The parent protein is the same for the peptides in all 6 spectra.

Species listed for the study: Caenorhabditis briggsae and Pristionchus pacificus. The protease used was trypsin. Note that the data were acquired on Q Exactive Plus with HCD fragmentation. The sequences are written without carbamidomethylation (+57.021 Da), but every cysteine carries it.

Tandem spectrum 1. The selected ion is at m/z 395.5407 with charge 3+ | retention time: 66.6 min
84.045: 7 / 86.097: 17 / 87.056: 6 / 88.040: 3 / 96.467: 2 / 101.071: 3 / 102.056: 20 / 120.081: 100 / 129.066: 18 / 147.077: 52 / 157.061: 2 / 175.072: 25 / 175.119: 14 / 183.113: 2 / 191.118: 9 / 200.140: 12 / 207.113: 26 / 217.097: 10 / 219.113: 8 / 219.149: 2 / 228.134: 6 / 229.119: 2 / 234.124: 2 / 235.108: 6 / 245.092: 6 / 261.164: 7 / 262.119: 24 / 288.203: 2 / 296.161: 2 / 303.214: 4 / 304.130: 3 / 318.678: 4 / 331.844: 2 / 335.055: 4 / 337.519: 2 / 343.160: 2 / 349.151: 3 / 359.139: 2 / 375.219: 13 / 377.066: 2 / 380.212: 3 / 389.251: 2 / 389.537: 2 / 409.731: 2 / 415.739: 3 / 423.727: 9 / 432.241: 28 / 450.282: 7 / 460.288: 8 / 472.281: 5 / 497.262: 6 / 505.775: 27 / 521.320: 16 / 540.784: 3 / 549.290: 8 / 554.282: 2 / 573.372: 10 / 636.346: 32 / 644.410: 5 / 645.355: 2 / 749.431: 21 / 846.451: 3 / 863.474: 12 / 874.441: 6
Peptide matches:
- SSFNLDAFKR (99%)
Annotated peaks: 175.119: y1; 303.214: y2; 450.282: y3; 521.320: y4; 261.164: y4++; 636.346: y5; 318.678: y5++; 749.431: y6; 375.219: y6++; 863.474: y7; 432.241: y7++; 505.775: y8++; 337.519: y8+++; 549.290: y9++; 175.072: b2; 846.451: y7-NH3; 423.727: y7-NH3++; 497.262: y8-NH3++; 157.061: b2-H2O; 304.130: b3-H2O; 147.077: a2; 389.537: precursor-H2O+++; 191.118: internal-AF-CO; 200.140: internal-NL-CO; 207.113: internal-SF-CO; 217.097: internal-SF-H2O; 219.113: internal-AF; 228.134: internal-NL; 229.119: internal-LD; 234.124: internal-FN-CO; 235.108: internal-SF; 262.119: internal-FN; 343.160: internal-NLD; 349.151: internal-SFN; 86.097: L/I immonium; 87.056: N immonium; 88.040: D immonium; 120.081: F immonium

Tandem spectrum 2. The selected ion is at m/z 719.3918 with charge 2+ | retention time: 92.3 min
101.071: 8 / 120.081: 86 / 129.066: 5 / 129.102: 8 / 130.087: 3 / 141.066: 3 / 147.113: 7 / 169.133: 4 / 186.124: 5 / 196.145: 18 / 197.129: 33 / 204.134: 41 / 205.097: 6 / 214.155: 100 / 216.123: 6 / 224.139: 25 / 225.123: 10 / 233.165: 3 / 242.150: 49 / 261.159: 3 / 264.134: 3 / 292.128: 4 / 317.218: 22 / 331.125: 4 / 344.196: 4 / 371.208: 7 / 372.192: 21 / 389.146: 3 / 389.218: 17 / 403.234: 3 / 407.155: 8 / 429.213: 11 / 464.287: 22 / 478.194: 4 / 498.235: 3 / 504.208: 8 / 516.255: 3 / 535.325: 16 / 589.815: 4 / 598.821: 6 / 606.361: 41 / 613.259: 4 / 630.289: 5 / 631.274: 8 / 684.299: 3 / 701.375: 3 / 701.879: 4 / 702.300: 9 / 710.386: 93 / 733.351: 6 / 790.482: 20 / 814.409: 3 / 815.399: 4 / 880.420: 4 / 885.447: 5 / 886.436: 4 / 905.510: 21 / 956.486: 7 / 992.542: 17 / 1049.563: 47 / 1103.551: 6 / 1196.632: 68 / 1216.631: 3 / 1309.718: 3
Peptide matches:
- QLFGSDAIAAFLGK (99%)
Annotated peaks: 147.113: y1; 204.134: y2; 317.218: y3; 464.287: y4; 535.325: y5; 606.361: y6; 790.482: y8; 905.510: y9; 992.542: y10; 1049.563: y11; 1196.632: y12; 598.821: y12++; 1309.718: y13; 242.150: b2; 389.218: b3; 129.102: y1-H2O; 130.087: y1-NH3; 186.124: y2-H2O; 589.815: y12-H2O++; 224.139: b2-H2O; 225.123: b2-NH3; 371.208: b3-H2O; 372.192: b3-NH3; 429.213: b4-NH3; 630.289: b6-H2O; 631.274: b6-NH3; 814.409: b8-H2O; 815.399: b8-NH3; 885.447: b9-H2O; 886.436: b9-NH3; 956.486: b10-H2O; 1103.551: b11-H2O; 1216.631: b12-H2O; 101.071: a1; 214.155: a2; 710.386: precursor-H2O++; 205.097: internal-FG; 233.165: internal-LF-CO; 261.159: internal-LF; 292.128: internal-FGS; 331.125: internal-GSDA; 403.234: internal-IAAF; 407.155: internal-FGSD; 120.081: F immonium

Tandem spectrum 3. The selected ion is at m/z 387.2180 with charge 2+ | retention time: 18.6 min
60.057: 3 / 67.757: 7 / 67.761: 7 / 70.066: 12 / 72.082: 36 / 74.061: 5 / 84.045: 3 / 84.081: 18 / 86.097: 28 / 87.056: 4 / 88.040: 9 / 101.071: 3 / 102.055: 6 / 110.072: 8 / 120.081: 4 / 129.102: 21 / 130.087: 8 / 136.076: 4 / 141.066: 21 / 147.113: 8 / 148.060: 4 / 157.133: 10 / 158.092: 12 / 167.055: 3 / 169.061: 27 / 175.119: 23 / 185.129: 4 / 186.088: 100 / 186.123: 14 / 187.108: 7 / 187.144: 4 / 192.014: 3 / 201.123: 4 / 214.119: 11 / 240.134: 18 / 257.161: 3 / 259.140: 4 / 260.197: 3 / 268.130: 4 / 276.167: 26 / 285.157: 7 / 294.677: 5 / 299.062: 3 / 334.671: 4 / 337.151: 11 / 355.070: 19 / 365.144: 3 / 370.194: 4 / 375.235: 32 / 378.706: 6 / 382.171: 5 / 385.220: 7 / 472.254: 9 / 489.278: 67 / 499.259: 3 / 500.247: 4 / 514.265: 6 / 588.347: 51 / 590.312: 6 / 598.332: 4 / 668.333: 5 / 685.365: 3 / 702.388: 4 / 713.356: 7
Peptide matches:
- ANVNVTR (99%)
Annotated peaks: 175.119: y1; 276.167: y2; 375.235: y3; 489.278: y4; 588.347: y5; 294.677: y5++; 702.388: y6; 186.088: b2; 285.157: b3; 259.140: y2-NH3; 472.254: y4-NH3; 685.365: y6-NH3; 169.061: b2-NH3; 268.130: b3-NH3; 382.171: b4-NH3; 158.092: a2; 257.161: a3; 378.706: precursor-NH3++; 186.123: internal-NV-CO; 201.123: internal-VT; 214.119: internal-NV; 72.082: V immonium; 74.061: T immonium; 87.056: N immonium

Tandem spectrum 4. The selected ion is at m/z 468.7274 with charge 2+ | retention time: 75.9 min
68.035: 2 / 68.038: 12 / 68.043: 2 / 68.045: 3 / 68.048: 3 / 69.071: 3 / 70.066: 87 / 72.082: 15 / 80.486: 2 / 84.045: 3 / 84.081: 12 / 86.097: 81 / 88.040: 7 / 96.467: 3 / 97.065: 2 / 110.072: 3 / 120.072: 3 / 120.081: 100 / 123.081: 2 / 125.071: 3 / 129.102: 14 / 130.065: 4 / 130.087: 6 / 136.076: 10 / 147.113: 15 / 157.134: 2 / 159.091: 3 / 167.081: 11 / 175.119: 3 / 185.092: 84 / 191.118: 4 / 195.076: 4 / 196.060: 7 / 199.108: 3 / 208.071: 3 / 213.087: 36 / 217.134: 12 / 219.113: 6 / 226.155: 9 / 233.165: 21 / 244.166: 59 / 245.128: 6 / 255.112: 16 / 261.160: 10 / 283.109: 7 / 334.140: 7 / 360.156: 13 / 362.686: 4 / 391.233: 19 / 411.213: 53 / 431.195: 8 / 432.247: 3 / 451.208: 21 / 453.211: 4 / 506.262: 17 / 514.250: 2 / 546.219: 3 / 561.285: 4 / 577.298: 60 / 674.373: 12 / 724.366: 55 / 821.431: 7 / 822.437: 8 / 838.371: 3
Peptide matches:
- DPFADFPK (99%)
Annotated peaks: 147.113: y1; 244.166: y2; 391.233: y3; 506.262: y4; 577.298: y5; 724.366: y6; 362.686: y6++; 411.213: y7++; 213.087: b2; 360.156: b3; 431.195: b4; 546.219: b5; 129.102: y1-H2O; 130.087: y1-NH3; 226.155: y2-H2O; 195.076: b2-H2O; 88.040: a1; 185.092: a2; 191.118: internal-FA-CO; 217.134: internal-PF-CO; 219.113: internal-FA; 245.128: internal-PF; 334.140: internal-FAD; 70.066: P immonium; 84.081: K-NH3 immonium; 120.081: F immonium

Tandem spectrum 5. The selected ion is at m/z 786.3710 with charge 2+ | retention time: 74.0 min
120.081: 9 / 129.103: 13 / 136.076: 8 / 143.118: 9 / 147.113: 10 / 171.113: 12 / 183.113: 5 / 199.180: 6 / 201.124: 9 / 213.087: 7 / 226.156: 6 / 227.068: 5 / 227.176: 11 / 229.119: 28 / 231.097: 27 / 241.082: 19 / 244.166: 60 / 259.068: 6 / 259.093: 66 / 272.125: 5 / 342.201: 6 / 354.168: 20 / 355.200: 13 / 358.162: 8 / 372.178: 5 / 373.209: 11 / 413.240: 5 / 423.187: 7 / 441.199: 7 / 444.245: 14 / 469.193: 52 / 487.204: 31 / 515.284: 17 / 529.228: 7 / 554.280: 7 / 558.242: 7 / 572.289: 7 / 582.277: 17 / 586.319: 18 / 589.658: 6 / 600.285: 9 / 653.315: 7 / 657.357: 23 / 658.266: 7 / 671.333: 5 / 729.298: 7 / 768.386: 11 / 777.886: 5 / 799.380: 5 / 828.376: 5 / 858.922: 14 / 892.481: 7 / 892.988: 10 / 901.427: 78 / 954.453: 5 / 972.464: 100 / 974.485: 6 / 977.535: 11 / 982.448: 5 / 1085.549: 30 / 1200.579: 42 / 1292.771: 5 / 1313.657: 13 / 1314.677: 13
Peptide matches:
- EELDLADEAAAAEPK (90%)
Annotated peaks: 147.113: y1; 244.166: y2; 373.209: y3; 444.245: y4; 515.284: y5; 586.319: y6; 657.357: y7; 901.427: y9; 972.464: y10; 1085.549: y11; 1200.579: y12; 1313.657: y13; 259.093: b2; 372.178: b3; 487.204: b4; 600.285: b5; 129.103: y1-H2O; 226.156: y2-H2O; 355.200: y3-H2O; 768.386: y8-H2O; 954.453: y10-H2O; 241.082: b2-H2O; 354.168: b3-H2O; 469.193: b4-H2O; 582.277: b5-H2O; 653.315: b6-H2O; 231.097: a2; 572.289: a5; 201.124: internal-LD-CO; 229.119: internal-LD; 272.125: internal-EAA; 342.201: internal-LDL; 358.162: internal-ELD; 413.240: internal-LDLA

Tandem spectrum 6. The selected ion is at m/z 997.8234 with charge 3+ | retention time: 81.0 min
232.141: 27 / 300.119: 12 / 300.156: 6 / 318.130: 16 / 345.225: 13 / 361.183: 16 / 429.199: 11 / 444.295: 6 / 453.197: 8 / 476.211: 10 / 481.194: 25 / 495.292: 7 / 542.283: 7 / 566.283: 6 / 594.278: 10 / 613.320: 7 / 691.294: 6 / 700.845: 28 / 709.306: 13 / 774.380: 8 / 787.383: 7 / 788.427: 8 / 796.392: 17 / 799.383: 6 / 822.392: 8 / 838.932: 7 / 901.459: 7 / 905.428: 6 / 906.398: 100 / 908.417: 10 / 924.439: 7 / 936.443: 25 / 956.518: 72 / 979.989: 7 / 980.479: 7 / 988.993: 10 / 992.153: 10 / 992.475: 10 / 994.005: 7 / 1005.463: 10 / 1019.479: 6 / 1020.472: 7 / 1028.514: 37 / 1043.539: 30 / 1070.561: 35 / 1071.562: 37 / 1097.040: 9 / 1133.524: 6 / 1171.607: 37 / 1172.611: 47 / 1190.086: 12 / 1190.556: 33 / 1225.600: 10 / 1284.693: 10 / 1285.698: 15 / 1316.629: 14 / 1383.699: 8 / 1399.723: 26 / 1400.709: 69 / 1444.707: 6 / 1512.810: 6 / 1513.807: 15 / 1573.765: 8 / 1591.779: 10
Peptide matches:
- AEVELAGEHPPADKFPLGQVPAFDDGER (99%)
Annotated peaks: 361.183: y3; 476.211: y4; 906.398: y8; 1005.463: y9; 1133.524: y10; 1190.556: y11; 700.845: y13++; 774.380: y14++; 979.989: y18++; 1028.514: y19++; 1097.040: y20++; 1225.600: y23++; 300.156: b3; 429.199: b4; 542.283: b5; 613.320: b6; 799.383: b8; 936.443: b9; 1444.707: b14; 1591.779: b15; 796.392: b15++; 901.459: b17++; 994.005: b19++; 1043.539: b20++; 1573.765: b15-H2O; 787.383: b15-H2O++; 992.153: precursor-NH3+++; 495.292: internal-PLGQV

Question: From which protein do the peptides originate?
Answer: eEF-1B gamma (WBGene00099931, A0A2A6CSP6, Pristionchus pacificus).

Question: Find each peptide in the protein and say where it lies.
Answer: AEVELAGEHPPADKFPLGQVPAFDDGER (27-54), QLFGSDAIAAFLGK (55-68), ANVNVTR (163-169), EELDLADEAAAAEPK (237-251), DPFADFPK (254-261), SSFNLDAFKR (262-271).

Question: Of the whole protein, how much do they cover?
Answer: Residues covered: 82; residues in the protein: 411; coverage: 20%.